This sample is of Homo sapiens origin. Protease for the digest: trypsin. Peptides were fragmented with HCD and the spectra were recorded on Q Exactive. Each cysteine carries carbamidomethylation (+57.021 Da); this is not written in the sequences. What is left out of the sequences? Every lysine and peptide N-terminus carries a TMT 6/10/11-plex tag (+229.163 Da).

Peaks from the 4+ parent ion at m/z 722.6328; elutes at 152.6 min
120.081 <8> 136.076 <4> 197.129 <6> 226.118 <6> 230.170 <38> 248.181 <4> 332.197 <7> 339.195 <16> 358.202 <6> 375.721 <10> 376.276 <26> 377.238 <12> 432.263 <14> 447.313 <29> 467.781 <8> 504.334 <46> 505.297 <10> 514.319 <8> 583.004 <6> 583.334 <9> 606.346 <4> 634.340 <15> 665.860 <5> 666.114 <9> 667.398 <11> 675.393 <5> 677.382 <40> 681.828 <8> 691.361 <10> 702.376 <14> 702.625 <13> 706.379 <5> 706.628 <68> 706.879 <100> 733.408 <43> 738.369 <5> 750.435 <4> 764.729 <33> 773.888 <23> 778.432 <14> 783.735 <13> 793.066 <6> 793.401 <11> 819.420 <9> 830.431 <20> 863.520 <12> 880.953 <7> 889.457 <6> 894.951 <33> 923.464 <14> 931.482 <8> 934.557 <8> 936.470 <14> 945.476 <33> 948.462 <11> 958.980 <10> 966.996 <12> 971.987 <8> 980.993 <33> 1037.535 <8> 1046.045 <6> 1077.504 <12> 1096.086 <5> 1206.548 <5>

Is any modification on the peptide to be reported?
Yes. To be listed: oxidation on M17.

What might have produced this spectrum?
FQEGQEEERLALETALM(ox)YGAK
ID confidence: 0.90

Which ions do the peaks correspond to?
120.081	Imm-F
136.076	Imm-Y
230.170	tag ion
376.276	y1
377.238	b1
447.313	y2
504.334	y3
505.297	b2
606.346	a3
634.340	b3
667.398	y4
681.828	b9^2
691.361	b4
706.628	p-CH4SO^4
706.879	p-CH4SO^4 M+1
738.369	b10^2
750.435	y5-CH4SO
773.888	b11^2
819.420	b5
830.431	b12^2
863.520	y6-CH4SO
894.951	b13^2
934.557	y7-CH4SO
936.470	b14-H2O^2
945.476	b14^2
948.462	b6
971.987	b15-H2O^2
980.993	b15^2
1037.535	b16^2
1077.504	b7
1206.548	b8

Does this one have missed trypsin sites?
Missed after R9; count 1.

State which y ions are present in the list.
y1, y2, y3 and y4.

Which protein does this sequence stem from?
Coagulation factor XIII A chain (F13A1, P00488), residues 484 to 504.